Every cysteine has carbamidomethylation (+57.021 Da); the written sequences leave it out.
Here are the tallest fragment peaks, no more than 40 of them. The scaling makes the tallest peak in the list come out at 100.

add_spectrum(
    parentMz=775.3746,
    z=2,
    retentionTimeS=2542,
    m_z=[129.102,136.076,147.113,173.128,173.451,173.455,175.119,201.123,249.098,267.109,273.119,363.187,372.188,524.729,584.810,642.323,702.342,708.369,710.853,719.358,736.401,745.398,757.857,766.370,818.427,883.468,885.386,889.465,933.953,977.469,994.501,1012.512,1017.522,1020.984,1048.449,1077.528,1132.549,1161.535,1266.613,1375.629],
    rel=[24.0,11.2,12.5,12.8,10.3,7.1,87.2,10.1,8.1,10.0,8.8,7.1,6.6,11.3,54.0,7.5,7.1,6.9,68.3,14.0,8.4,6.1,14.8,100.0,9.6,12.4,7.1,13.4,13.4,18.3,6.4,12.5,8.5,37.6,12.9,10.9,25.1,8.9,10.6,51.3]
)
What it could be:
  EHDREFAYIVDR	0.99
Modifications: none; Elemental formula: C68H100N20O22; Calculated monoisotopic mass: 1548.7321 Da; Precursor mass error: +1.6 ppm; Bond coverage: 10 of 11; Observed mass: 1548.735 Da; Stretches of unproven order: V10-D11
Interpreted peaks: 136.08 immonium Y, 175.12 y1, 249.10 b2-H2O, 267.11 b2, 273.12 y2-NH3, 372.19 y3-NH3, 524.73 b8²⁺, 584.81 y9²⁺, 642.32 y10²⁺, 702.34 y11-NH3²⁺, 710.85 y11²⁺, 736.40 y6, 766.37 p-H2O²⁺, 883.47 y7, 885.39 b7, 994.50 y8-H2O, 1012.51 y8, 1048.45 b8, 1161.54 b9, 1266.61 y10-NH3, 1375.63 b11

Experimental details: Organisms in this study: Sulfurospirillum multivorans and Sulfurospirillum cavolei NBRC 109482. Experimental condition: material: cells; extract: crude extract, short SDS gel cleanup. Enzyme used for proteolysis: trypsin. Setup: Orbitrap Fusion, HCD.